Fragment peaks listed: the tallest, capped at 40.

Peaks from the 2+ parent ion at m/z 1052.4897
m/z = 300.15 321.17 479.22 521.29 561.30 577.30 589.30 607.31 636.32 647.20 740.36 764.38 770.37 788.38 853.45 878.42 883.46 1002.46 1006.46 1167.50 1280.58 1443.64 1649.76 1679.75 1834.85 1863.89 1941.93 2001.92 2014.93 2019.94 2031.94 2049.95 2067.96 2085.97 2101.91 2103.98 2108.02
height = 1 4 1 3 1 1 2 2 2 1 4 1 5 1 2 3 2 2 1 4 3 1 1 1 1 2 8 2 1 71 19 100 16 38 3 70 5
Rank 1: ADLAK(hex)YIC(cam)ENQDSISSK
Assignment confidence: 40%
Lower-ranked matches: none of these (confidence 60%)
Precursor neutral mass: 2102.965 Da
Assignments: b3 = 300.15, y3 = 321.17, y5 = 521.29, y6 = 636.32, y7 = 764.38, y8 = 878.42, y10 = 1167.50, y11 = 1280.58, y12 = 1443.64, y16-H2O = 2014.93, parent = 2103.98

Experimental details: The sample was taken from Homo sapiens. Digested with trypsin. Instrument = timsTOF Pro. Fragment peaks have been charge-reduced to 1+ wherever their charge could be determined.